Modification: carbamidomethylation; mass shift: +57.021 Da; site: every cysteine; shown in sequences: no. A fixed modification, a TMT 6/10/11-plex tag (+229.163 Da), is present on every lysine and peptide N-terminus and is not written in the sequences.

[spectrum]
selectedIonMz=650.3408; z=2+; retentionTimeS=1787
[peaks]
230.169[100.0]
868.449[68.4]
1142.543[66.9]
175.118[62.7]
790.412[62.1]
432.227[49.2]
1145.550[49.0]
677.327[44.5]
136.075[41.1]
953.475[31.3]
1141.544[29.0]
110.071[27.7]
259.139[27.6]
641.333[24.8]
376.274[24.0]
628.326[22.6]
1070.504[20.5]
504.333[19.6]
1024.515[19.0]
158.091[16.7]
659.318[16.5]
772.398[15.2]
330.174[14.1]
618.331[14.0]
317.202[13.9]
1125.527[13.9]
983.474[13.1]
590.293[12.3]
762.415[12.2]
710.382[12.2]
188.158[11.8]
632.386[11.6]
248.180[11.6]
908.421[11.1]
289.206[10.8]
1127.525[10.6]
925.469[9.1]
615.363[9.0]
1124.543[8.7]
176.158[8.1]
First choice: SDGTSLYATR (0.99)
Monoisotopic mass: 1298.6669 Da | Residues the ladder does not order: G3-T4
Peak labels: 136.075: imm(Y) | 158.091: y1-NH3+ | 175.118: y1+ | 230.169: cleaved tag | 259.139: y2-NH3+ | 289.206: a1+ | 317.202: b1+ | 330.174: y3-NH3+ | 432.227: b2+ | 590.293: b4+ | 641.333: precursor-H2O++ | 659.318: b5-H2O+ | 677.327: b5+ | 710.382: y6+ | 762.415: a6+ | 772.398: b6-H2O+ | 790.412: b6+ | 868.449: y8+ | 953.475: b7+ | 983.474: y9+ | 1024.515: b8+

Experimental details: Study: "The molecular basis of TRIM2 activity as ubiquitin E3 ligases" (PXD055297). Species in the dataset: Homo sapiens and Mus musculus. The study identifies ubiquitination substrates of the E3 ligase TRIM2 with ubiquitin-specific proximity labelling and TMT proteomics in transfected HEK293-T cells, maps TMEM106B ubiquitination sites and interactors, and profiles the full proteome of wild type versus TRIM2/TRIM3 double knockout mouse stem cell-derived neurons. Recorded for this sample: method: TMT isobaric labelling, high pH reversed-phase fractionation, nanoLC-MS/MS DDA; fraction: fraction 7. The enzyme used for digestion was trypsin. Which fragmentation method? HCD.